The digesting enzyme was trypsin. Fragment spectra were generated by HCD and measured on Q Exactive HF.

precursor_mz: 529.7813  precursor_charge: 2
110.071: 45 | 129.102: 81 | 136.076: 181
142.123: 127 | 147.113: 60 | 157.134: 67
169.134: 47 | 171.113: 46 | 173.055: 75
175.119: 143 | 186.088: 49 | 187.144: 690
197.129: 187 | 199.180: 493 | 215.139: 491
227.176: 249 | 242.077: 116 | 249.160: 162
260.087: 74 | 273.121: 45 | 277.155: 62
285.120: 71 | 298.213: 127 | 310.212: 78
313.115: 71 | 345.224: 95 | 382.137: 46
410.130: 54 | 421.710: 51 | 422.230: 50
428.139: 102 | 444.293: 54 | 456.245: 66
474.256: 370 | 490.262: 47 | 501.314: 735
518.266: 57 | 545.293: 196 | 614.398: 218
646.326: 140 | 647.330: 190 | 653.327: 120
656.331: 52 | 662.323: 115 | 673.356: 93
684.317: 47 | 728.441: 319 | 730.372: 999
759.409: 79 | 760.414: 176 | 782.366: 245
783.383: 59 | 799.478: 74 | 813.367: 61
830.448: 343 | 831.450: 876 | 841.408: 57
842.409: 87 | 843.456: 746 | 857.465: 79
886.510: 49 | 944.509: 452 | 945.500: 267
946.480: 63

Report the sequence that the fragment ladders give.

In neutral form, the 2+ precursor at m/z 529.7813 has a mass of 1057.548 Da.

With water plus a proton (19.018) as the starting point, the y ladder from the C-terminus reads:
y1 175.119: +156.101 = R
y3 345.224: +170.105 = a gap that could be A + V, or G + L/I
y4 444.293: +99.069 = V
y5 501.314: +57.021 = G
y6 614.398: +113.084 = L/I
y7 728.441: +114.043 = N
y8 799.478: +71.037 = A
y9 886.510: +87.032 = S
Whole peptide (MH+) minus the last y ion: 172.05 = a gap that could be D + G

We read the b series from the N-terminus, starting from a proton (1.007):
b2 173.055: +172.048 = a gap that could be D + G
b3 260.087: +87.032 = S

What the steps support is [172.048 Da]SANLGV[170.105 Da]R; they leave the rest open. Each L may be isoleucine.

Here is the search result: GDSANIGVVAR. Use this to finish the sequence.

The gap of 172.048 is GD, calculated 172.048.
The gap of 170.105 is VA, calculated 170.106.
Total: 1057.552 Da calculated, 1057.548 Da from the precursor.

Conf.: firm, 99%
Labelled peaks: {"b2+": 173.06, "y1+": 175.12, "b3-H2O+": 242.08, "b3+": 260.09, "b4-H2O+": 313.12, "y3+": 345.22, "b5-NH3+": 428.14, "y4+": 444.29, "y5+": 501.31, "y6+": 614.40, "y7+": 728.44, "y8+": 799.48, "y9+": 886.51}
Likely co-fragmented peptide: ITIGQAPTEK [z=2] - y1+ 147.11, b2+ 215.14, y4+ 474.26, y5+ 545.29, y6+ 673.36, y7+ 730.37, y8+ 843.46, y9+ 944.51